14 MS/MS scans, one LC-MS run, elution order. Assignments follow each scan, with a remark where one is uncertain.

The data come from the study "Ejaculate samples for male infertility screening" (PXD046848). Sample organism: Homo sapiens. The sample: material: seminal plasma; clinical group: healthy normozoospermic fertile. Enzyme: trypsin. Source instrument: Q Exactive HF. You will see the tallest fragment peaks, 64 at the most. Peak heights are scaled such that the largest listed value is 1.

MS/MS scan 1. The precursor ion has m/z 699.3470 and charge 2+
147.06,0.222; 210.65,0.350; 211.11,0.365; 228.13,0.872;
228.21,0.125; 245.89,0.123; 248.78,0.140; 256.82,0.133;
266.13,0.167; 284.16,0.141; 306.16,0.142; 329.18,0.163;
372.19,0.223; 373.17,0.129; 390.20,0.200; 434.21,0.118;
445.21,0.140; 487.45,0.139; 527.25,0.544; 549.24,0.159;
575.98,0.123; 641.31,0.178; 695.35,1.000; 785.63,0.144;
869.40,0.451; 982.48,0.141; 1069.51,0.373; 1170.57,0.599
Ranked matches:
* VQTSLC(+71.04)PAHQDK | good, 90%
Identified fragments: [(390.20, "y(3)"), (527.25, "y(4)"), (695.35, "y(6)"), (869.40, "y(7)"), (982.48, "y(8)"), (1069.51, "y(9)"), (1170.57, "y(10)"), (228.13, "b(2)"), (329.18, "b(3)"), (372.19, "y(3)-H2O"), (373.17, "y(3)-NH3"), (641.31, "y(11)-NH3^2"), (211.11, "b(2)-NH3"), (266.13, "HQ internal"), (306.16, "PAH internal"), (549.24, "PAHQD internal")]

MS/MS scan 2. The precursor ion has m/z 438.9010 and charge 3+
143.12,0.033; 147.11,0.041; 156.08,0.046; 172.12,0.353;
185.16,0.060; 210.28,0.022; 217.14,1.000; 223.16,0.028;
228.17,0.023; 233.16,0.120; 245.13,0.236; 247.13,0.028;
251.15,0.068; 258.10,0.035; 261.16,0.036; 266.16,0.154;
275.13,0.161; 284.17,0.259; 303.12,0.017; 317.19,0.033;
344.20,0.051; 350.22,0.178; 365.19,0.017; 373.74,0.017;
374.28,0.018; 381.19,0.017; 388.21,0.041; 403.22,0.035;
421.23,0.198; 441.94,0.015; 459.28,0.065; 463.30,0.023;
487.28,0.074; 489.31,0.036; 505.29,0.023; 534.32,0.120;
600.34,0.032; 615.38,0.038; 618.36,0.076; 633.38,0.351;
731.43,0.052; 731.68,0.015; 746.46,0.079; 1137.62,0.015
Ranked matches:
* HFHM(+15.99)IVIHHK | good, 95%
Identified fragments: [(147.11, "y(1)"), (284.17, "y(2)"), (421.23, "y(3)"), (534.32, "y(4)"), (633.38, "y(5)"), (317.19, "y(5)^2"), (746.46, "y(6)"), (373.74, "y(6)^2"), (266.16, "y(2)-H2O"), (350.22, "VIH internal"), (463.30, "IVIH internal")]

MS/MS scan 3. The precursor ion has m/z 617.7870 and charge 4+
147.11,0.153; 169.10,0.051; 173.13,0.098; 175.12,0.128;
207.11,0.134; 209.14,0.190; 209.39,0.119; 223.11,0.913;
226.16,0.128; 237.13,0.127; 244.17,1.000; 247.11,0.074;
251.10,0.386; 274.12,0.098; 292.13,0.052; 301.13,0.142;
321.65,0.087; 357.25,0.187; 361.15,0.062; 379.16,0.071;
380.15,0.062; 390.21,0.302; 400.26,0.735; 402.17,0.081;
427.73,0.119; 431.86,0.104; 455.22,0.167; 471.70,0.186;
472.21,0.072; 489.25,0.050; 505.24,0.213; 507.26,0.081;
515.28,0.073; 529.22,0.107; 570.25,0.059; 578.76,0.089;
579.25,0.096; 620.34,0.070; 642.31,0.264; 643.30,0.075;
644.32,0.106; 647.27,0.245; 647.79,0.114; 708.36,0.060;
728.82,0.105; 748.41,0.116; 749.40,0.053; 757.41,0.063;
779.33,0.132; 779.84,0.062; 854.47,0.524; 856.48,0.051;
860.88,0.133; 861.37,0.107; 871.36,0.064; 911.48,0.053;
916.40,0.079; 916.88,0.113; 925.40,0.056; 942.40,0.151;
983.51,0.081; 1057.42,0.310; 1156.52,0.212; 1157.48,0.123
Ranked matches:
* KGSFSIQYTYHVDANDHDQSR | firm, 99%
Identified fragments: [(175.12, "y(1)"), (390.21, "y(3)"), (505.24, "y(4)"), (642.31, "y(5)"), (321.65, "y(5)^2"), (379.16, "y(6)^2"), (871.36, "y(7)"), (942.40, "y(8)"), (471.70, "y(8)^2"), (1057.42, "y(9)"), (529.22, "y(9)^2"), (1156.52, "y(10)"), (578.76, "y(10)^2"), (647.27, "y(11)^2"), (431.86, "y(11)^3"), (728.82, "y(12)^2"), (779.33, "y(13)^2"), (860.88, "y(14)^2"), (507.26, "b(5)"), (620.34, "b(6)"), (748.41, "b(7)"), (911.48, "b(8)"), (570.25, "y(10)-NH3^2"), (916.40, "y(15)-NH3^2"), (169.10, "b(2)-NH3"), (489.25, "b(5)-H2O")]

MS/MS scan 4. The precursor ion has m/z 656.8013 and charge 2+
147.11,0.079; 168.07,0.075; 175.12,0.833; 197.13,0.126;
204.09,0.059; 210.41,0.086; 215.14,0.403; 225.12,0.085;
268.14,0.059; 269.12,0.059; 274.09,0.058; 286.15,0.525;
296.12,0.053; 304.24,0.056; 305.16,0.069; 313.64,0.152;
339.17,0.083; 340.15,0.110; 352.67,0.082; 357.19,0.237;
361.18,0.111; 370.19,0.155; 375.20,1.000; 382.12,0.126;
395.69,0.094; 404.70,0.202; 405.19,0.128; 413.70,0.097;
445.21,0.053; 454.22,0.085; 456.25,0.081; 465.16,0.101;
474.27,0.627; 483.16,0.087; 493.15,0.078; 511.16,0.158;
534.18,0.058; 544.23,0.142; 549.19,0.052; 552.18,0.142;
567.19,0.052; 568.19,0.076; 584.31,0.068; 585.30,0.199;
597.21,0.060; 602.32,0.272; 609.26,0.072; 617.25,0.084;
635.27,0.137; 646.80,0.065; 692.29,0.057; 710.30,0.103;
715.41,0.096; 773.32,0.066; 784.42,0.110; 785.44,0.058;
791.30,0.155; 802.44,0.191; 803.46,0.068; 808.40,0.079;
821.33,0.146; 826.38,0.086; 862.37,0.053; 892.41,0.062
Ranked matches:
* ELDESLQVAER with an aluminium ion in place of three protons (+23.958 Da); the site is not settled | good, 90%
Identified fragments: [(175.12, "y(1)"), (375.20, "y(3)"), (474.27, "y(4)"), (602.32, "y(5)"), (715.41, "y(6)"), (802.44, "y(7)"), (382.12, "b(3)"), (511.16, "b(4)"), (286.15, "y(2)-H2O"), (357.19, "y(3)-H2O"), (456.25, "y(4)-H2O"), (584.31, "y(5)-H2O"), (585.30, "y(5)-NH3"), (784.42, "y(7)-H2O"), (225.12, "b(2)-H2O"), (493.15, "b(4)-H2O"), (821.33, "b(7)-H2O"), (215.14, "a(2)")]

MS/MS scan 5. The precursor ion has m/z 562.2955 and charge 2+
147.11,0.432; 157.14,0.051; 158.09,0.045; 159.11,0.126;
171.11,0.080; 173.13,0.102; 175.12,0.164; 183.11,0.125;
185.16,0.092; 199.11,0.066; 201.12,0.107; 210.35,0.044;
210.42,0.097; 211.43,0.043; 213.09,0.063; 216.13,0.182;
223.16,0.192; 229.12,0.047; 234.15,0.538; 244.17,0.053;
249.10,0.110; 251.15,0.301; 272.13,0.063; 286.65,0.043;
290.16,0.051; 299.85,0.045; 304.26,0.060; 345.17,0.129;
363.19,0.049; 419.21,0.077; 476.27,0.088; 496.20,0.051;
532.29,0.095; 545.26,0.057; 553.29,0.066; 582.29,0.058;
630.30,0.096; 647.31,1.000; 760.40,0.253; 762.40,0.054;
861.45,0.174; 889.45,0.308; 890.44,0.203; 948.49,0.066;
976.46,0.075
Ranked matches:
* RDFIDIESK as its M+1 isotope | firm, 99%
Identified fragments: [(147.11, "y(1)"), (234.15, "y(2)"), (363.19, "y(3)"), (476.27, "y(4)"), (272.13, "b(2)"), (419.21, "b(3)"), (532.29, "b(4)"), (647.31, "b(5)"), (760.40, "b(6)"), (889.45, "b(7)"), (976.46, "b(8)"), (216.13, "y(2)-H2O"), (345.17, "y(3)-H2O"), (630.30, "b(5)-NH3"), (861.45, "a(7)"), (553.29, "parent-NH3^2"), (201.12, "ID-CO internal"), (229.12, "ID internal")]

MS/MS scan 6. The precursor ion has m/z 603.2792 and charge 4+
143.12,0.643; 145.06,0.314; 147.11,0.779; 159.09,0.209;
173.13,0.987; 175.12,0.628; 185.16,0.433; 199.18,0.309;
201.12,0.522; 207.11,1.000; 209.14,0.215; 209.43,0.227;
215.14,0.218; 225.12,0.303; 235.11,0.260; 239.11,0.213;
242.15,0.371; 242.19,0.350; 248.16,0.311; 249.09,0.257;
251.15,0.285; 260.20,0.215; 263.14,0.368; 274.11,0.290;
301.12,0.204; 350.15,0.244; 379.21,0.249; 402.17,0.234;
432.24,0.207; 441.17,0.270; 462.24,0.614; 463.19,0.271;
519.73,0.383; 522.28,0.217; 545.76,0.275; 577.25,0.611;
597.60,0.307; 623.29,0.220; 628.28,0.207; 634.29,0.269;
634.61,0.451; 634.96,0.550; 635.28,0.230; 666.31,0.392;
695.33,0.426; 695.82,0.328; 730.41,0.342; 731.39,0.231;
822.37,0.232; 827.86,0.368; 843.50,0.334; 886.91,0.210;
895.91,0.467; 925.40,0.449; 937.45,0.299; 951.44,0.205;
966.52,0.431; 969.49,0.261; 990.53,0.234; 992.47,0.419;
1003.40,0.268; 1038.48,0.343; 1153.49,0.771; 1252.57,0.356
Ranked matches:
* GSFSIQHTYHVDIND(-18.01)HDWTR | speculative, 20%
* GSFSIQHTYHVDINDHD(-18.01)WTR | speculative, 20%
* something unlisted | tentative, 60%
The fragments leave the site open.
Identified fragments (top candidate): [(175.12, "y(1)"), (462.24, "y(3)"), (925.40, "y(7)"), (463.19, "y(7)^2"), (1038.48, "y(8)"), (519.73, "y(8)^2"), (1153.49, "y(9)"), (577.25, "y(9)^2"), (1252.57, "y(10)"), (695.33, "y(11)^2"), (895.91, "y(14)^2"), (597.60, "y(14)^3"), (145.06, "b(2)"), (886.91, "y(14)-H2O^2"), (274.11, "b(3)-H2O"), (379.21, "IQH internal"), (402.17, "HTY internal"), (159.09, "imm W")]

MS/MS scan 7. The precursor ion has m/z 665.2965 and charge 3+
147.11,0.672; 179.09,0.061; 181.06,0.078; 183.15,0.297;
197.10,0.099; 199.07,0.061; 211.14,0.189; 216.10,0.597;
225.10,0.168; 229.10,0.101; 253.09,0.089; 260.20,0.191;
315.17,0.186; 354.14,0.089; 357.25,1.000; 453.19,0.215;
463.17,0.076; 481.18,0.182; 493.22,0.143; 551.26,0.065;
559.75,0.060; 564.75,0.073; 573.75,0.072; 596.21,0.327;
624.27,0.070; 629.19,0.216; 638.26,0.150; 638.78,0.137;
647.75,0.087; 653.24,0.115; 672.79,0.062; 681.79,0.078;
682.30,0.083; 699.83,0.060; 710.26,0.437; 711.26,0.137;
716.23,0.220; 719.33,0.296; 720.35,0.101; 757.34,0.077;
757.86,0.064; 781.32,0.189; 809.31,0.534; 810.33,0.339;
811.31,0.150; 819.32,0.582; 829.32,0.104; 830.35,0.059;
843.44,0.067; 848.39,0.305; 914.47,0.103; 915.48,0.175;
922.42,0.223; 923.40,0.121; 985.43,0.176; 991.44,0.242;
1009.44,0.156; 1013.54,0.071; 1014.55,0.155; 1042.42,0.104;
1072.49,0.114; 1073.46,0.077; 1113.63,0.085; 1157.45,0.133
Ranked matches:
* C(+39.99)LSHDGGVLSHESC(+57.02)DPLK | fair, 70%
* something unlisted | speculative, 30%
Identified fragments: [(147.11, "y(1)"), (260.20, "y(2)"), (357.25, "y(3)"), (719.33, "y(6)"), (848.39, "y(7)"), (985.43, "y(8)"), (493.22, "y(8)^2"), (1072.49, "y(9)"), (699.83, "y(13)^2"), (757.34, "y(14)^2"), (481.18, "b(4)"), (596.21, "b(5)"), (653.24, "b(6)"), (710.26, "b(7)"), (809.31, "b(8)"), (922.42, "b(9)"), (1009.44, "b(10)"), (573.75, "b(11)^2"), (638.26, "b(12)^2"), (681.79, "b(13)^2"), (819.32, "b(15)^2"), (463.17, "b(4)-H2O"), (991.44, "b(10)-H2O"), (564.75, "b(11)-H2O^2"), (672.79, "b(13)-H2O^2"), (810.33, "b(15)-H2O^2"), (229.10, "a(2)"), (453.19, "a(4)"), (781.32, "a(8)"), (183.15, "PL-CO internal"), (197.10, "SH-CO internal"), (211.14, "PL internal"), (225.10, "SH internal"), (253.09, "HD internal"), (354.14, "SHE internal")]

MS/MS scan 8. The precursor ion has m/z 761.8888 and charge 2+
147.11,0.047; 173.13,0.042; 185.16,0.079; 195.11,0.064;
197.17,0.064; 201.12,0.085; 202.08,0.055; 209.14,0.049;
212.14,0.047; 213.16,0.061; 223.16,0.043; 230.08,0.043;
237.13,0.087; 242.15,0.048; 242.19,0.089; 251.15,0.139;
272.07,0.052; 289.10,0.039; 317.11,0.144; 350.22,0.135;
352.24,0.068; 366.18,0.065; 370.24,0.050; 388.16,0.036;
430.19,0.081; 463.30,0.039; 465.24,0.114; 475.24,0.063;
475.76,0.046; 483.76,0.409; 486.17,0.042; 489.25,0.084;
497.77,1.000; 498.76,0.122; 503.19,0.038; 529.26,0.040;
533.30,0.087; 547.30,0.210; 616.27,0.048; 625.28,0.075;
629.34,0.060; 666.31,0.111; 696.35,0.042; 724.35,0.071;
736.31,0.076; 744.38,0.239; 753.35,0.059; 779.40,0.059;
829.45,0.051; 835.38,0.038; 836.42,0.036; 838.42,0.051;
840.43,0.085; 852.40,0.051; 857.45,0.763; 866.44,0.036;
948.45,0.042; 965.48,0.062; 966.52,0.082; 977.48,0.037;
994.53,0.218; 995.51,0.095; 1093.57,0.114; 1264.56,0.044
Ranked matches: no confident match

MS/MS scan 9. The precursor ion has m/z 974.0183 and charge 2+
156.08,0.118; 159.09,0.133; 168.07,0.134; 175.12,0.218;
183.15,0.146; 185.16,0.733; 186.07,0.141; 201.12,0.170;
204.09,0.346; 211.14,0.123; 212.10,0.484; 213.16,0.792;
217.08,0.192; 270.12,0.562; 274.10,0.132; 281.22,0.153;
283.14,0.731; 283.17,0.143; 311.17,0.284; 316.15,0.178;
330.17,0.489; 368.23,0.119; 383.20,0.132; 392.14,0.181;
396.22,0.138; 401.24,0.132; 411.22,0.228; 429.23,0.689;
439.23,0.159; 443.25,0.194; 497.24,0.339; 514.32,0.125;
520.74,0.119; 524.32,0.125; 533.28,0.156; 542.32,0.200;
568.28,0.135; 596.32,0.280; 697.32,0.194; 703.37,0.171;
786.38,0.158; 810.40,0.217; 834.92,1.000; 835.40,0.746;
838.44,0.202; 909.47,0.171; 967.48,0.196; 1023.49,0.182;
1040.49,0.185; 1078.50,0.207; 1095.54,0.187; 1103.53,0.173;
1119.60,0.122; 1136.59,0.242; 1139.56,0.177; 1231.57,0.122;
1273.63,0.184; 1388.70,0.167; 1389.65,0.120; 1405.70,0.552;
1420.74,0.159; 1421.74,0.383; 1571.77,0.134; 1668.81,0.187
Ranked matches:
* LVTDLPNVQEEIVNIHN | firm, 99%
Identified fragments: [(270.12, "y(2)"), (383.20, "y(3)"), (497.24, "y(4)"), (596.32, "y(5)"), (838.44, "y(7)"), (967.48, "y(8)"), (1095.54, "y(9)"), (1405.70, "y(12)"), (703.37, "y(12)^2"), (213.16, "b(2)"), (429.23, "b(4)"), (542.32, "b(5)"), (1078.50, "y(9)-NH3"), (1388.70, "y(12)-NH3"), (411.22, "b(4)-H2O"), (524.32, "b(5)-H2O"), (185.16, "a(2)"), (401.24, "a(4)"), (330.17, "TDL internal"), (439.23, "PNVQ internal"), (697.32, "PNVQEE internal")]

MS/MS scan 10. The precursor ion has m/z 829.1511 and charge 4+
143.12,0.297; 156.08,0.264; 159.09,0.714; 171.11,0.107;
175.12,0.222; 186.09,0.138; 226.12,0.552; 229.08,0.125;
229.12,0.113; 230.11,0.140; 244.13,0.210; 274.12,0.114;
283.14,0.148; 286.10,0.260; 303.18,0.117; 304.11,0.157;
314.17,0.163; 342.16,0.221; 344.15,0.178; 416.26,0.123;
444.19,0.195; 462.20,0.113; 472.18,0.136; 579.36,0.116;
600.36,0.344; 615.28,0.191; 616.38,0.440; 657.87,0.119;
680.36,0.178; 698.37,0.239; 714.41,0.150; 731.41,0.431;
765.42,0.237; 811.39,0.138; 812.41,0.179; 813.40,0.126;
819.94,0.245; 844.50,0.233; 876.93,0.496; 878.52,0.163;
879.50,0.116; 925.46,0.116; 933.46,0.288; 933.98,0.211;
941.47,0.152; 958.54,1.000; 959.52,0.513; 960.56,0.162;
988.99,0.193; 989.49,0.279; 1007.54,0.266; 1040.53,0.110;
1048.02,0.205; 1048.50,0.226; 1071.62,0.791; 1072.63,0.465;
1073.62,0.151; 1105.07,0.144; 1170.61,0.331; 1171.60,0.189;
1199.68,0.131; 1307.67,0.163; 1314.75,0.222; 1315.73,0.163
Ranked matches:
* ESSWPQGFGQLTQLGMEQHYELGEYIRK as its M+2 isotope | fair, 80%
* something unlisted | speculative, 20%
Identified fragments: [(579.36, "y(4)"), (765.42, "y(6)"), (878.52, "y(7)"), (1007.54, "y(8)"), (1170.61, "y(9)"), (1307.67, "y(10)"), (876.93, "y(14)^2"), (933.46, "y(15)^2"), (1048.02, "y(17)^2"), (941.47, "y(24)^3"), (304.11, "b(3)"), (988.99, "y(16)-NH3^2"), (286.10, "b(3)-H2O"), (472.18, "b(4)-H2O"), (283.14, "PQG internal"), (615.28, "PQGFGQ internal"), (159.09, "imm W"), (989.49, "y(16)-NH3^2 M+1")]

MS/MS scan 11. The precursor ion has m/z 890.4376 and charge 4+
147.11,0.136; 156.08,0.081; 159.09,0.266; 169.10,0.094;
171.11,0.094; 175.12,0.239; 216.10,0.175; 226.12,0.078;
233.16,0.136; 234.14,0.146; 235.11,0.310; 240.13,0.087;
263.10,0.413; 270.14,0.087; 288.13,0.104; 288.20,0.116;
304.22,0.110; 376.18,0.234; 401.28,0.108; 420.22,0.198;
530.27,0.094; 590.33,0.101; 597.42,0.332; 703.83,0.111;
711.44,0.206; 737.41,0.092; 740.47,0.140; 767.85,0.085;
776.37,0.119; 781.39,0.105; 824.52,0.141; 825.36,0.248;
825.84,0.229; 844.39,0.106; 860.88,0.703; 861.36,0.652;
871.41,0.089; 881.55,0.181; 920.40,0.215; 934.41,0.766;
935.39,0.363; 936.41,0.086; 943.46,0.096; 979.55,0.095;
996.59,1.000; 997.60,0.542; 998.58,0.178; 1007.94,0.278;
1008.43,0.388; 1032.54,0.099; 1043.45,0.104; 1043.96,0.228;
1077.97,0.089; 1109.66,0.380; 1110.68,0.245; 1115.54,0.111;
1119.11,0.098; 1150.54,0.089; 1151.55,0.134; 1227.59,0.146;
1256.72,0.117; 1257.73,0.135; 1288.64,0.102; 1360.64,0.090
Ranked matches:
* TPAAEHAFEHWQEDAFFASQFLN(+0.98)GLNPVLIR as its M+2 isotope | good, 90%
Identified fragments: [(175.12, "y(1)"), (288.20, "y(2)"), (401.28, "y(3)"), (597.42, "y(5)"), (711.44, "y(6)"), (824.52, "y(7)"), (881.55, "y(8)"), (996.59, "y(9)"), (1109.66, "y(10)"), (1256.72, "y(11)"), (270.14, "b(3)"), (767.85, "b(13)^2"), (825.36, "b(14)^2"), (860.88, "b(15)^2"), (934.41, "b(16)^2"), (1007.94, "b(17)^2"), (1043.45, "b(18)^2"), (979.55, "y(9)-NH3"), (936.41, "b(9)-H2O"), (1077.97, "b(19)-H2O^2"), (171.11, "a(2)"), (169.10, "PA internal"), (216.10, "SQ internal"), (240.13, "PAA internal"), (376.18, "FLN(+0.98) internal"), (159.09, "imm W"), (1008.43, "b(17)^2 M+1"), (1043.96, "b(18)^2 M+1"), (1257.73, "y(11) M+1")]

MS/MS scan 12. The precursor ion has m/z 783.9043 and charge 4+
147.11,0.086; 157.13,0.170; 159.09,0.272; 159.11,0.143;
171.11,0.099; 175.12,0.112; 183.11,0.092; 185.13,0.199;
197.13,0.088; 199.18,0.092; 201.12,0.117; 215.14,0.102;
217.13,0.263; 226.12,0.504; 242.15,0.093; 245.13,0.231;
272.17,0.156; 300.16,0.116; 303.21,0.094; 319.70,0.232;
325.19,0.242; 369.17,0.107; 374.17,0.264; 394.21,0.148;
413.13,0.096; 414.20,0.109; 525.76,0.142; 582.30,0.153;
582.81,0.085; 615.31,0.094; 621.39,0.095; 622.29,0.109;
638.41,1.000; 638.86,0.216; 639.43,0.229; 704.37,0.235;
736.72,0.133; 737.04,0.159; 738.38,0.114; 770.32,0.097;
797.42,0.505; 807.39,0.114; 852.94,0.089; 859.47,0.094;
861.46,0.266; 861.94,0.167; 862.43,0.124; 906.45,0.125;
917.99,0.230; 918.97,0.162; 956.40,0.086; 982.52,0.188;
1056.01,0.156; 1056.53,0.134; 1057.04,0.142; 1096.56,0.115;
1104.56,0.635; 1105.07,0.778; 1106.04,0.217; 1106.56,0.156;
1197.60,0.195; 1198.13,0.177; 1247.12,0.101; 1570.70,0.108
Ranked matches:
* LADNPQVSVPFELQWMLIHC(+57.02)DPLRPR as its M+1 isotope | firm, 98%
Identified fragments: [(175.12, "y(1)"), (272.17, "y(2)"), (638.41, "y(5)"), (319.70, "y(5)^2"), (525.76, "y(8)^2"), (582.30, "y(9)^2"), (638.86, "y(10)^2"), (704.37, "y(11)^2"), (797.42, "y(12)^2"), (861.46, "y(13)^2"), (917.99, "y(14)^2"), (982.52, "y(15)^2"), (1104.56, "y(17)^2"), (736.72, "y(17)^3"), (1197.60, "y(19)^2"), (185.13, "b(2)"), (300.16, "b(3)"), (414.20, "b(4)"), (738.38, "b(7)"), (621.39, "y(5)-NH3"), (852.94, "y(13)-NH3^2"), (622.29, "b(6)-NH3"), (807.39, "b(8)-H2O"), (157.13, "a(2)"), (197.13, "VP internal"), (226.12, "PQ internal"), (242.15, "LQ internal"), (245.13, "ML internal"), (325.19, "PQV internal"), (374.17, "PFE internal"), (413.13, "HC(+57.02)D internal"), (615.31, "PFELQ internal"), (159.09, "imm W")]

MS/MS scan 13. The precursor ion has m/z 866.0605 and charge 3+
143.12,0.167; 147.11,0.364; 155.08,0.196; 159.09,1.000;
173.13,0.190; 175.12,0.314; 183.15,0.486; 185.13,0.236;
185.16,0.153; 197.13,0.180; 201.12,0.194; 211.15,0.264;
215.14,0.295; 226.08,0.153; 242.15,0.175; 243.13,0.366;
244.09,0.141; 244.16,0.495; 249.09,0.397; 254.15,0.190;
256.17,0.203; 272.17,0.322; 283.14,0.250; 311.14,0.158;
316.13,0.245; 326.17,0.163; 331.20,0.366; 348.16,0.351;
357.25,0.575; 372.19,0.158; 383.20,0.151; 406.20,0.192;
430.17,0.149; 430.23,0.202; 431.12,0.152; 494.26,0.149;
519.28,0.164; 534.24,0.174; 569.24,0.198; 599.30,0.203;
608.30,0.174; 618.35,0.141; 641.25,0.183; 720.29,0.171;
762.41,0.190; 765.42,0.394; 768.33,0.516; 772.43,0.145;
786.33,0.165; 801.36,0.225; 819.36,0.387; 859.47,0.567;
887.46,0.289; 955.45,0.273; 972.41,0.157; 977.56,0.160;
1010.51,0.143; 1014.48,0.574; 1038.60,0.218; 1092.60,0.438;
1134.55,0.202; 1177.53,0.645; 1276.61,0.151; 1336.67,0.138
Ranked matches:
* M(+15.99)TVWGEVWENAVYFVC(+57.02)NYSPK as its M+1 isotope | good, 90%
* M(+15.99)TVWGEVWEN(+0.98)AVYFVC(+57.02)NYSPK | speculative, 10%
A deamidated peptide is hard to tell from a heavier isotope of the unmodified one.
Identified fragments (top candidate): [(147.11, "y(1)"), (244.16, "y(2)"), (331.20, "y(3)"), (494.26, "y(4)"), (608.30, "y(5)"), (768.33, "y(6)"), (1014.48, "y(8)"), (1177.53, "y(9)"), (1276.61, "y(10)"), (249.09, "b(2)"), (348.16, "b(3)"), (534.24, "b(4)"), (720.29, "b(6)"), (819.36, "b(7)"), (801.36, "b(7)-H2O"), (159.09, "imm W")]

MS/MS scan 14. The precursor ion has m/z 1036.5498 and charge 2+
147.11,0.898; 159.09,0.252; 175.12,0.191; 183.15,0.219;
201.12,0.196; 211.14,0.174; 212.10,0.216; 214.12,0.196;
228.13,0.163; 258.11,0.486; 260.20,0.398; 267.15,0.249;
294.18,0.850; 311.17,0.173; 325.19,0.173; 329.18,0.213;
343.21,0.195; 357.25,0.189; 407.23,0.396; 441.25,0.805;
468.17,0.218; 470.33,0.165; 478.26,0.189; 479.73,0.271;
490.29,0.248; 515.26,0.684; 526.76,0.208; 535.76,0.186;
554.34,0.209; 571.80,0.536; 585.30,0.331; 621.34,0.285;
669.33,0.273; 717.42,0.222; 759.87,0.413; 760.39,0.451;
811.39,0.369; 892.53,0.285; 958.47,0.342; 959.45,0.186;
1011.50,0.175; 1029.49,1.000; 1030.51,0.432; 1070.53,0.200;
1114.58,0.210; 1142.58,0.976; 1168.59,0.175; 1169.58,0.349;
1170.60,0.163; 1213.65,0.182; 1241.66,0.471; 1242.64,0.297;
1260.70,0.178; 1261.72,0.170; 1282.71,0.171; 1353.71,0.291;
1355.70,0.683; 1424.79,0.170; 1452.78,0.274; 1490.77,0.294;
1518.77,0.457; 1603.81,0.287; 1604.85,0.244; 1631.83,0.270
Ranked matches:
* ELDRDT(-18.01)VFALVNYIFFK | speculative, 25%
* ELDRD(-18.01)TVFALVNYIFFK | speculative, 20%
* ELD(-18.01)RDTVFALVNYIFFK | speculative, 20%
* E(-18.01)LDRDTVFALVNYIFFK | speculative, 20%
The fragments leave the site open.
Identified fragments (top candidate): [(147.11, "y(1)"), (294.18, "y(2)"), (441.25, "y(3)"), (554.34, "y(4)"), (811.39, "b(7)"), (958.47, "b(8)"), (479.73, "b(8)^2"), (1029.49, "b(9)"), (515.26, "b(9)^2"), (1142.58, "b(10)"), (571.80, "b(10)^2"), (1241.66, "b(11)"), (621.34, "b(11)^2"), (1355.70, "b(12)"), (1518.77, "b(13)"), (759.87, "b(13)^2"), (1631.83, "b(14)"), (1011.50, "b(9)-H2O"), (669.33, "b(12)-H2O^2"), (1490.77, "a(13)"), (214.12, "VN internal")]